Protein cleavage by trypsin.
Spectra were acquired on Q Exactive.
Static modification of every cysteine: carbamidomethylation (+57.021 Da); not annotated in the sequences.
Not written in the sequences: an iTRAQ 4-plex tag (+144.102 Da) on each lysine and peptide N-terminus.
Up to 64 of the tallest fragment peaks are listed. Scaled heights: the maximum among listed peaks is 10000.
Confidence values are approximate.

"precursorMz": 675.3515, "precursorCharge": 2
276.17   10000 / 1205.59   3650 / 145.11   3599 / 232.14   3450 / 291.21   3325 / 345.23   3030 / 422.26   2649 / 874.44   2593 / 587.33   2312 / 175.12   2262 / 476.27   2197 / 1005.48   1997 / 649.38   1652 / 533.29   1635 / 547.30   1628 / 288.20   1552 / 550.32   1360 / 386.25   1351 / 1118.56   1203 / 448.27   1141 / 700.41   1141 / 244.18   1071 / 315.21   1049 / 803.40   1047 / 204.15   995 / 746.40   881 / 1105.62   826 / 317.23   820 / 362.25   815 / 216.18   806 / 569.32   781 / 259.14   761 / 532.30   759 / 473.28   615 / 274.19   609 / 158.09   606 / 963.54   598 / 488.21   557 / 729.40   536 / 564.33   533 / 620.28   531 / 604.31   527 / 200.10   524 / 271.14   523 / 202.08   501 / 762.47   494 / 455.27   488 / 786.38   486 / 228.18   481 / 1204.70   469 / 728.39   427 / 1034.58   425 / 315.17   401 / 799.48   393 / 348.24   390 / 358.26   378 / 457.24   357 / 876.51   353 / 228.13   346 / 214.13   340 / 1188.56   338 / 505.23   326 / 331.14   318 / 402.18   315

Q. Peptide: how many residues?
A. Peptide length = 11 residues.

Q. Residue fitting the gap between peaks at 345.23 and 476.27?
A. The separation is 131.04, consistent with methionine (M) at residue mass 131.04.

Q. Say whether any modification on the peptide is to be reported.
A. Modifications to report: none.

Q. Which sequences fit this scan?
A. SLMAQAVNDTR (very strong, 99%)

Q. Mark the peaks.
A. 145.11 is intact tag, 158.09 is y1-NH3+, 175.12 is y1+, 200.10 is internal AQ, 204.15 is a1+, 232.14 is b1+, 259.14 is y2-NH3+, 271.14 is internal AQA, 276.17 is y2+, 317.23 is a2+, 331.14 is internal MAQ, 345.23 is b2+, 402.18 is internal MAQA, 448.27 is a3+, 476.27 is b3+, 488.21 is y4-NH3+, 505.23 is y4+, 547.30 is b4+, 604.31 is y5+, 728.39 is b6-H2O+, 746.40 is b6+, 786.38 is y7-NH3+, 803.40 is y7+, 874.44 is y8+, 1005.48 is y9+, 1118.56 is y10+

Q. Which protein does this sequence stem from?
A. Dynein axonemal heavy chain 3 (Dnah3, Q8BW94), residues 1089 to 1099.